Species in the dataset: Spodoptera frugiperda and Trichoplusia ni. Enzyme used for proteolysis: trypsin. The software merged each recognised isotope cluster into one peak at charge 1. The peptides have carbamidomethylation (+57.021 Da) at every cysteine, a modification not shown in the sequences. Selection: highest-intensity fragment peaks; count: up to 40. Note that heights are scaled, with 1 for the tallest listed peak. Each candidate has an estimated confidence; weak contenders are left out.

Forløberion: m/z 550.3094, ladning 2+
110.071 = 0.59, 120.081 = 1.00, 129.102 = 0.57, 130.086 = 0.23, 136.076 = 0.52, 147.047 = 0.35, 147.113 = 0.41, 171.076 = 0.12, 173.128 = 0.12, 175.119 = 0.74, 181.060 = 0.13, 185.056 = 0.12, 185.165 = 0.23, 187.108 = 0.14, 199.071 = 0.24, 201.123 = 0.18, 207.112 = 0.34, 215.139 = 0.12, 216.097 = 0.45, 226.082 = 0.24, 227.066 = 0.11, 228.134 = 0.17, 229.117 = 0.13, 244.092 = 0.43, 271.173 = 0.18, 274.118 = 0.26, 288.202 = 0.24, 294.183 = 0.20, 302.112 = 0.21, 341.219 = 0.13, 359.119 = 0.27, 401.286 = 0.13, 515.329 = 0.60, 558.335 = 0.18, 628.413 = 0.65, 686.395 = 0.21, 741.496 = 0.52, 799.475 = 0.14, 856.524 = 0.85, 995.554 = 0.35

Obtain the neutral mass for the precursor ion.
The neutral mass is 1098.604 Da, from (m/z − 1.00728) × 2.

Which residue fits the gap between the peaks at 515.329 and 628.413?
The residue matching the gap of 113.084 is leucine or isoleucine (L/I), residue mass 113.084.

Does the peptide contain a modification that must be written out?
No, there is none to report.

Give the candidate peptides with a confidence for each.
NEDLLNILR
Confidence in the match: very high

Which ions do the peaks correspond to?
175.12	y1
201.12	internal-DL-CO
216.10	a2
226.08	b2-H2O
227.07	b2-NH3
228.13	internal-LN
229.12	internal-DL
244.09	b2
271.17	y2-NH3
288.20	y2
341.22	internal-LLN
359.12	b3
401.29	y3
515.33	y4
628.41	y5
741.50	y6
856.52	y7